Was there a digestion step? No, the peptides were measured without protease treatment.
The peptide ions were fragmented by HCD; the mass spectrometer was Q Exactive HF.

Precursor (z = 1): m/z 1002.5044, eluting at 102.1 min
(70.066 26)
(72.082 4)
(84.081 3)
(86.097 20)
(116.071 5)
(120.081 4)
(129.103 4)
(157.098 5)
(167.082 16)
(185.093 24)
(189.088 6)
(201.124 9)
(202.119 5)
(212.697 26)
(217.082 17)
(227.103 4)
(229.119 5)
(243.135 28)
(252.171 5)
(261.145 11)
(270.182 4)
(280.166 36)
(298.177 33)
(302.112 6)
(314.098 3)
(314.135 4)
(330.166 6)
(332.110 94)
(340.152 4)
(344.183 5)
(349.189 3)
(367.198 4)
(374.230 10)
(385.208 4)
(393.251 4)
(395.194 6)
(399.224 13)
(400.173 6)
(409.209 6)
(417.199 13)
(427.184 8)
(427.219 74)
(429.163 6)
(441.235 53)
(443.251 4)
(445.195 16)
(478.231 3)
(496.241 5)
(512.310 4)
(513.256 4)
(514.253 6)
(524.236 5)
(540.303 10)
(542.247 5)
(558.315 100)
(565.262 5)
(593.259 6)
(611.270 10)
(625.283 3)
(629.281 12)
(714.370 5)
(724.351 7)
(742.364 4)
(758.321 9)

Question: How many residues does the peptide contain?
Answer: Residue count: 9.

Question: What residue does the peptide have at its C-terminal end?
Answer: Leucine or isoleucine [L/I].

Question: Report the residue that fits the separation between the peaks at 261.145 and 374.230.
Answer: The match is leucine or isoleucine (L/I): gap 113.085, residue mass 113.084.

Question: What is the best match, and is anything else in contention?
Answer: SEDLPSLEL [high]

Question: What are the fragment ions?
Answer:
- immonium P, 70.066
- immonium L/I, 86.097
- int. PS-CO, 157.098
- int. PS-H2O, 167.082
- int. PS, 185.093
- a2, 189.088
- int. SL, 201.124
- b2, 217.082
- int. DL, 229.119
- y2-H2O, 243.135
- y2, 261.145
- int. LPS-H2O, 280.166
- int. LPS, 298.177
- int. SLE, 330.166
- b3, 332.110
- y3, 374.230
- a4, 417.199
- b4-H2O, 427.184
- int. PSLE, 427.219
- y4-H2O, 443.251
- b4, 445.195
- a5, 514.253
- b5-H2O, 524.236
- y5-H2O, 540.303
- b5, 542.247
- y5, 558.315
- b6-H2O, 611.270
- b6, 629.281
- a7, 714.370
- b7-H2O, 724.351
- b7, 742.364

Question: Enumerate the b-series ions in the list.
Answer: b2, b3, b4, b5, b6 and b7.

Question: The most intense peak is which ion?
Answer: m/z 558.315 is labelled y5, which refers to the last 5 residues (PSLEL), charge 1+.

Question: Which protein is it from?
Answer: Intraflagellar transport protein 140 homolog (IFT140, Q96RY7), residues 939 to 947.

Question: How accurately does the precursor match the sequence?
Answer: theoretical_mz=1002.4990; error=+5.4 ppm.